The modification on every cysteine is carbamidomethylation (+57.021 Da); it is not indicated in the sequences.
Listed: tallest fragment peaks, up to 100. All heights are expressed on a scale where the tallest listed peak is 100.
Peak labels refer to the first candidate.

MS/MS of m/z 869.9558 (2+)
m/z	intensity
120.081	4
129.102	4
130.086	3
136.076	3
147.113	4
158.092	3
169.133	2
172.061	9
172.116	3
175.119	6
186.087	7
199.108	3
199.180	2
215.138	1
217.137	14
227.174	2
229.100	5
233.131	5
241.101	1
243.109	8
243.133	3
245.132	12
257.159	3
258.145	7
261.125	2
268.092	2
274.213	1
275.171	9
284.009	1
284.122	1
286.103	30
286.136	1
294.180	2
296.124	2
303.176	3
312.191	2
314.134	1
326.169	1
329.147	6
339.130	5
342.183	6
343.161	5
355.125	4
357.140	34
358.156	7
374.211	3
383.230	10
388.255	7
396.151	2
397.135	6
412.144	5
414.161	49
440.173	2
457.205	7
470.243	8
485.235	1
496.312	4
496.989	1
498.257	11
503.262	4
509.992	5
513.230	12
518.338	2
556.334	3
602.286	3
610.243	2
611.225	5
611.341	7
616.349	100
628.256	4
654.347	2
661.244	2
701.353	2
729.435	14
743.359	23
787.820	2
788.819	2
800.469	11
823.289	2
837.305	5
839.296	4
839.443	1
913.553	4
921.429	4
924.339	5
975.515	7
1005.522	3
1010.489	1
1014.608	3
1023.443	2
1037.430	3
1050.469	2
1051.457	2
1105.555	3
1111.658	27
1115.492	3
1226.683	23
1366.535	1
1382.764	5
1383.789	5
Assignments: y(1)-H2O 129.102, y(1)-NH3 130.086, y(1) 147.113, internal-NA-CO 158.092, b(1) 172.061, internal-NA 186.087, internal-PT 199.108, internal-TL 215.138, internal-MI-CO 217.137, internal-PM 229.100, internal-NAG 243.109, internal-MI 245.132, y(2)-H2O 257.159, y(2)-NH3 258.145, b(2)-H2O 268.092, y(2) 275.171, b(2) 286.103, internal-PTL-H2O 294.180, internal-DPT-H2O 296.124, internal-PTL 312.191, internal-DPT 314.134, a(3) 329.147, b(3)-H2O 339.130, internal-IPM 342.183, internal-AGVD 343.161, b(3) 357.140, internal-PTLA 383.230, y(3) 388.255, b(4)-H2O 396.151, b(4)-NH3 397.135, b(4) 414.161, internal-PMIQ 470.243, a(5) 485.235, internal-PTLAI 496.312, b(5) 513.230, y(10)^2 556.334, b(6)-H2O 610.243, b(6)-NH3 611.225, y(5) 616.349, b(6) 628.256, y(6) 729.435, y(7) 800.469, y(8) 913.553, b(9)-H2O 921.429, y(9) 1014.608, b(11)-H2O 1105.555, y(10) 1111.658, y(11) 1226.683, y(13) 1382.764
Plausible peptides:
* [Acetyl]-ENAGVDPTLAIPMIQK, probability 0.99
Calculated mass: 1737.8971 Da
Error: -0.0 ppm
Source protein: G-patch domain and KOW motifs-containing protein (GPKOW, Q92917)
Position in protein: 120-135
Organism: Homo sapiens
Observed mass: 1737.897 Da
Residues the ladder does not order: P12-M13

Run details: Derived from Homo sapiens. Cleaved with trypsin. Dissociation method: HCD.